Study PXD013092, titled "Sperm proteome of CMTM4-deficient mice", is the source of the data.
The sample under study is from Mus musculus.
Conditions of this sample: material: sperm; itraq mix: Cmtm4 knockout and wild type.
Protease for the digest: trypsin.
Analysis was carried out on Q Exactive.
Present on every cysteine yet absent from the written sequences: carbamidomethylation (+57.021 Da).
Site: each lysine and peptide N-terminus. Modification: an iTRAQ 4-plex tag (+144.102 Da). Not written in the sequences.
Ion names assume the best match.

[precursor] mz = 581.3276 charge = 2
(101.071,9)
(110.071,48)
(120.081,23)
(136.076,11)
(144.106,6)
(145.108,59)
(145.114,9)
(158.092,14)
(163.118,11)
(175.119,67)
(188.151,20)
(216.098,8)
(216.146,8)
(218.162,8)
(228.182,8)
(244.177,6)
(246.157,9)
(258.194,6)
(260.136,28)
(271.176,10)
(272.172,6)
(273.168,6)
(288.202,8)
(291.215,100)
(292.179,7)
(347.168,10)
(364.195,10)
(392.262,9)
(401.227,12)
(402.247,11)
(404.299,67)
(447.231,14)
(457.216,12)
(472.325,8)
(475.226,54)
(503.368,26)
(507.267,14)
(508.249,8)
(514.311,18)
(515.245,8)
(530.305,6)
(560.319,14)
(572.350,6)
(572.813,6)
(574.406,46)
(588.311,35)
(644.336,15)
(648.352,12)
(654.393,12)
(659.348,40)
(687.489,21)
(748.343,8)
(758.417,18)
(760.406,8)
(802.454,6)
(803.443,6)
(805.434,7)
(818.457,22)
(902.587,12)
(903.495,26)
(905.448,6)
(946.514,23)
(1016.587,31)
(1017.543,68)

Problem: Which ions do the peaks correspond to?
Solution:
- immonium Q, 101.071
- cleaved tag, 145.108
- y1-NH3, 158.092
- y1, 175.119
- a1, 188.151
- b1, 216.146
- y2-NH3, 271.176
- y2, 288.202
- b3, 401.227
- b4, 514.311
- parent-NH3 2+, 572.813
- y5, 648.352
- y7, 818.457
- y8, 946.514

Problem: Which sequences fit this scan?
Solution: AQGIVTCLR
Match confidence: 99%

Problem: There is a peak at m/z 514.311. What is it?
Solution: That's b4 at m/z 514.311, in other words the first 4 residues (AQGI), charge 1+.